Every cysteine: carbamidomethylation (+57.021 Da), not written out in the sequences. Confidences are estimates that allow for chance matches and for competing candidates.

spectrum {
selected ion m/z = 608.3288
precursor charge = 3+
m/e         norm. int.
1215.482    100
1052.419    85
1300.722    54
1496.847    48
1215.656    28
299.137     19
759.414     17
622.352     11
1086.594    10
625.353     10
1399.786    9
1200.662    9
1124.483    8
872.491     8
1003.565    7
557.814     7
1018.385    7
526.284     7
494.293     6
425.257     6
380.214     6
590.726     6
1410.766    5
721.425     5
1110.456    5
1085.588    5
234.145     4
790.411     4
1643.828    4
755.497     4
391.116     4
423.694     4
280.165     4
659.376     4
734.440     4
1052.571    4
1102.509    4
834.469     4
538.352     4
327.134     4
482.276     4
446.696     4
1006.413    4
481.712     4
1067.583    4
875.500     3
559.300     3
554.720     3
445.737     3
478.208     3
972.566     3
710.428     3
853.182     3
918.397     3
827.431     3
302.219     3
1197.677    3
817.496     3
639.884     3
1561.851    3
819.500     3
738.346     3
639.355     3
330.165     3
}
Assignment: YYPVTLDVLHQIFSK (confidence 99%)
Formula: C88H131N19O23 | Calculated mass: 1821.9665 Da | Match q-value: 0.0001 | Source protein: Polypyrimidine tract-binding protein 2 (Ptbp2, Q91Z31) | Precursor neutral mass: 1821.965 Da | Stretches of unproven order: T5-L6, D7-V8, I12-F13, S14-K15
Ions assigned:
mz,ion
1300.722,y11
1496.847,y13
299.137,a2
759.414,y6
622.352,y5
1086.594,y9
625.353,int(PVTLDV)
1399.786,y12
872.491,y7
526.284,int(PVTLD)
494.293,y4
380.214,y6^2
234.145,y2
327.134,b2
330.165,int(TLD)

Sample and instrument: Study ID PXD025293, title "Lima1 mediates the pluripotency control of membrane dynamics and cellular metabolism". Sampled organism(s): Mus musculus. The sample: treatment: proximity-dependent biotinylation of Lima1 interactors; extract: anti-biotin antibody enrichment of biotinylated peptides. Proteolysis was carried out with trypsin. Tandem mass spectra were obtained on timsTOF Pro. The software merged each recognised isotope cluster into one peak at charge 1.